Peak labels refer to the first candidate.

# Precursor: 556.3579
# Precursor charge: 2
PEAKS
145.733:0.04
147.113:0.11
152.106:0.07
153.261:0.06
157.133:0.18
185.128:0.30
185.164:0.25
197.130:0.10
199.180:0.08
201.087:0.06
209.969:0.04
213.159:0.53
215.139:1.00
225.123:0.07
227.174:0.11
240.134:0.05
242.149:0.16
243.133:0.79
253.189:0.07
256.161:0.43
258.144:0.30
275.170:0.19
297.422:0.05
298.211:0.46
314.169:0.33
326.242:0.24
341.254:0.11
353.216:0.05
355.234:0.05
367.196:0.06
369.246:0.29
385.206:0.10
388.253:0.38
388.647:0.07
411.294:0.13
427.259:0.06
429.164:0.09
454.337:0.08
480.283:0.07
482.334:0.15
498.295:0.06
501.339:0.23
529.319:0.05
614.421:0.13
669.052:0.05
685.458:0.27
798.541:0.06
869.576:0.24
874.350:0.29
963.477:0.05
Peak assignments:
  147.113 y1
  157.133 int. AL-CO
  185.128 int. AL
  199.180 int. IL-CO
  201.087 int. EA
  215.139 a2
  225.123 b2-H2O
  227.174 int. IL
  242.149 int. LQ
  243.133 b2
  258.144 y2-NH3
  275.170 y2
  298.211 int. LAI
  314.169 b3
  355.234 int. LLQ
  369.246 int. ALAI
  385.206 int. EALA
  388.253 y3
  411.294 int. LAIL
  427.259 b4
  480.283 b5-H2O
  498.295 b5
  501.339 y4
  614.421 y5
  685.458 y6
  798.541 y7
  869.576 y8
Best hit: LEALAILLQK (near certain, 99%)
Error: +0.0 ppm
Matched intensity: 67%
Cleavages seen: 8 of 9
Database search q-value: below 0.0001
Precursor neutral mass: 1110.701 Da
Residues whose order the peaks leave open: L1-E2

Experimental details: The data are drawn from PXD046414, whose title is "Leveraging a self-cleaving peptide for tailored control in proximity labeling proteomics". Sample source (organism): Homo sapiens. Conditions of this sample: material: cells; extract: streptavidin pull-down of biotinylated proteins. Proteins were subjected to digestion with trypsin. What were the spectra measured on? Q Exactive HF. The software merged each recognised isotope cluster into one peak at charge 1.